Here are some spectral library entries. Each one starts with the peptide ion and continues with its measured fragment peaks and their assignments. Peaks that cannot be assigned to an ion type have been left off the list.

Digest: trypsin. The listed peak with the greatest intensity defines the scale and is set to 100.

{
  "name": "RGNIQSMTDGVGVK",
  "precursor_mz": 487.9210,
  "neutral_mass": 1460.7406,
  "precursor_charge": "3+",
  "peak_list": [[101.071, 16, "imm(Q)"], [104.053, 23, "imm(M)"], [129.102, 100, "y1-H2O"], [130.086, 23, "y1-NH3"], [147.113, 48, "y1"], [303.207, 16, "y3"], [328.171, 36, "b3"], [413.263, 15, "a4"], [441.257, 26, "b4"], [569.318, 16, "b5"], [574.316, 15, "y6"], [638.336, 14, "b6-H2O"], [656.346, 21, "b6"], [675.366, 31, "y7"], [893.442, 20, "y9"]]
}
Confidence: near certain

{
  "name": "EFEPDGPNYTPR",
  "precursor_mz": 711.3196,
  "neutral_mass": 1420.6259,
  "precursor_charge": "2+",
  "peak_list": [[102.055, 32, "a1"], [120.081, 28, "imm(F)"], [136.076, 22, "imm(Y)"], [175.119, 26, "y1"], [213.088, 18, "internal-PD"], [249.123, 57, "a2"], [259.108, 33, "b2-H2O"], [270.108, 8, "internal-PDG"], [272.172, 30, "y2"], [277.118, 32, "b2"], [373.218, 23, "y3"], [499.737, 18, "y9-H2O++"], [508.743, 73, "y9++"], [536.284, 11, "y4"], [747.374, 21, "y6"], [804.399, 71, "y7"], [919.427, 20, "y8"], [1016.479, 100, "y9"], [1145.523, 10, "y10"]]
}
Confidence: near certain

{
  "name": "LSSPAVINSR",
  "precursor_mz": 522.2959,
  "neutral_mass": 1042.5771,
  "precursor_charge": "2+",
  "peak_list": [[86.097, 56, "imm(L/I)"], [141.102, 11, "internal-PA-CO"], [143.118, 2, "internal-AV-CO"], [157.097, 15, "internal-SP-CO"], [167.081, 5, "internal-SP-H2O"], [169.097, 24, "internal-PA"], [171.113, 2, "internal-AV"], [173.128, 21, "a2"], [175.119, 2, "y1"], [183.113, 27, "b2-H2O"], [185.092, 12, "internal-SP"], [201.123, 16, "b2"], [238.118, 34, "internal-SPA-H2O"], [256.129, 19, "internal-SPA"], [262.151, 2, "y2"], [268.166, 11, "internal-PAV"], [270.144, 29, "b3-H2O"], [327.202, 7, "internal-VIN"], [355.196, 7, "internal-SPAV"], [376.193, 16, "y3"], [378.721, 100, "y7++"], [413.232, 31, "y8-H2O++"], [422.237, 19, "y8++"], [489.277, 54, "y4"], [588.346, 66, "y5"], [659.382, 48, "y6"], [756.435, 71, "y7"], [843.468, 26, "y8"], [930.496, 20, "y9"]]
}
Confidence: near certain